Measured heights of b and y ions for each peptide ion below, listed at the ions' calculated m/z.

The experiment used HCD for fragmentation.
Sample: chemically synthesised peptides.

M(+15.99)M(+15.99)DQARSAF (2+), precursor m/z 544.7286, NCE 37
166.086; 40 <y1> | 237.123; 6 <y2> | 295.078; 13 <b2> | 383.155; 7 <b6²⁺> | 410.105; 5 <b3> | 426.671; 10 <b7²⁺>
471.211; 8 <y8²⁺> | 480.257; 24 <y4> | 538.164; 3 <b4> | 551.294; 53 <y5> | 679.352; 83 <y6> | 794.379; 100 <y7>
923.371; 3 <b8> | 941.415; 13 <y8>

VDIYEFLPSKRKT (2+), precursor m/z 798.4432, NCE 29
215.103; 9 <b2> | 248.160; 2 <y2> | 328.187; 24 <b3> | 358.724; 3 <y6²⁺> | 404.262; 5 <y3> | 488.801; 3 <y8²⁺>
491.250; 5 <b4> | 532.357; 2 <y4> | 619.389; 5 <y5> | 620.293; 10 <b5> | 634.854; 23 <y10²⁺> | 691.396; 27 <y11²⁺>
716.441; 100 <y6> | 738.914; 14 <b12²⁺> | 748.909; 9 <y12²⁺> | 829.525; 28 <y7> | 880.445; 3 <b7> | 976.594; 34 <y8>
1105.636; 25 <y9> | 1268.700; 17 <y10> | 1381.784; 2 <y11>

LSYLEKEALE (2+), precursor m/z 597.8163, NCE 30
148.060; 100 <y1> | 201.123; 61 <b2> | 261.145; 38 <y2> | 332.182; 2 <y3> | 364.187; 34 <b3> | 416.227; 3 <y7²⁺>
432.229; 3 <b7²⁺> | 461.224; 4 <y4> | 467.748; 6 <b8²⁺> | 477.271; 7 <b4> | 497.758; 9 <y8²⁺> | 589.319; 39 <y5>
606.313; 7 <b5> | 718.362; 70 <y6> | 831.446; 57 <y7> | 863.451; 13 <b7> | 934.488; 65 <b8> | 994.509; 40 <y8>
1047.572; 12 <b9> | 1081.541; 27 <y9>

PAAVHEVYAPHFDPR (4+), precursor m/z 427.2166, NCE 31
169.097; 3 <b2> | 175.119; 9 <y1> | 238.634; 9 <b5²⁺> | 240.134; 6 <b3> | 272.172; 100 <y2> | 303.156; 11 <b6²⁺>
339.203; 5 <b4> | 352.690; 4 <b7²⁺> | 384.693; 2 <y6²⁺> | 391.533; 2 <b11³⁺> | 420.212; 2 <y7²⁺> | 434.222; 5 <b8²⁺>
456.555; 1 <y11³⁺> | 469.740; 4 <b9²⁺> | 476.262; 4 <b5> | 478.898; 5 <b13³⁺> | 513.256; 1 <y13³⁺> | 534.267; 3 <y4>
605.304; 3 <b6> | 671.326; 2 <y5> | 704.373; 2 <b7> | 768.379; 3 <y6> | 769.381; 2 <y13²⁺> | 839.416; 1 <y7>
867.436; 1 <b8> | 938.473; 3 <b9>

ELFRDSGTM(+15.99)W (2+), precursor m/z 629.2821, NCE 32
205.097; 100 <y1> | 243.134; 16 <b2> | 352.133; 40 <y2> | 453.180; 5 <y3> | 453.719; 2 <b8²⁺> | 546.303; 9 <b4>
661.330; 21 <b5> | 748.362; 16 <b6> | 805.384; 33 <b7> | 868.362; 7 <y7> | 906.432; 67 <b8> | 1015.430; 21 <y8>
1053.467; 53 <b9>

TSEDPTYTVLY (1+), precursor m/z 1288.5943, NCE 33
189.087; 19 <b2> | 295.165; 10 <y2> | 318.130; 7 <b3> | 433.157; 100 <b4> | 530.209; 19 <b5> | 631.257; 48 <b6>
794.320; 79 <b7> | 856.445; 10 <y7> | 895.368; 65 <b8> | 994.436; 33 <b9> | 1107.520; 8 <b10>

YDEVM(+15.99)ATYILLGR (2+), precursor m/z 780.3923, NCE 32
175.119; 11 <y1> | 232.140; 31 <y2> | 279.098; 79 <b2> | 345.224; 26 <y3> | 408.140; 72 <b3> | 458.309; 40 <y4>
507.209; 13 <b4> | 527.292; 2 <y9²⁺> | 571.393; 26 <y5> | 576.826; 1 <y10²⁺> | 654.244; 4 <b5> | 734.456; 48 <y6>
835.504; 64 <y7> | 906.541; 100 <y8> | 1053.576; 65 <y9> | 1152.645; 14 <y10> | 1281.687; 6 <y11> | 1396.714; 4 <y12>